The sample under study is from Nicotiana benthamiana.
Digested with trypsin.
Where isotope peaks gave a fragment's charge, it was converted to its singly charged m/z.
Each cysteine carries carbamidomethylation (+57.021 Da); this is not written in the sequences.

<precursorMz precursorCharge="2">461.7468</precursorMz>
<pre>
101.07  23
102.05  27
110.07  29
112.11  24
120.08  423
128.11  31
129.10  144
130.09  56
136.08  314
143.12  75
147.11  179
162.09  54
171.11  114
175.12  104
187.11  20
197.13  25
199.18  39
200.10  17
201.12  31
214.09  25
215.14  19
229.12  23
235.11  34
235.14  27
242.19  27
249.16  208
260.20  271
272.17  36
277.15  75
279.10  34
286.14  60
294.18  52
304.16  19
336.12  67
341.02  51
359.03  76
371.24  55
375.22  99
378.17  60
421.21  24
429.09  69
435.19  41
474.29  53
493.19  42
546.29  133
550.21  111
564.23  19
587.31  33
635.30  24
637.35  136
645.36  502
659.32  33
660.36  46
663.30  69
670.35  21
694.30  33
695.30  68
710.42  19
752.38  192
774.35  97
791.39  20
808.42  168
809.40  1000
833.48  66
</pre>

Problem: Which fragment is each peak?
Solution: 147.11 [y1]; 260.20 [y2]; 375.22 [y3]; 474.29 [y4]; 637.35 [y5]; 752.38 [y6]; 809.40 [y7]; 171.11 [b2]; 286.14 [b3]; 663.30 [b6]; 129.10 [y1-18]; 130.09 [y1-17]; 242.19 [y2-18]; 791.39 [y7-18]; 143.12 [a2]; 635.30 [a6]; 201.12 [DI-28 internal]; 229.12 [DI internal]; 279.10 [DY internal]; 336.12 [GDY internal]; 378.17 [DYV internal]; 435.19 [GDYV internal]; 493.19 [DYVD internal]; 136.08 [imm(Y)]

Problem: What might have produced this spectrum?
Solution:
* IGDYVDIK [99%]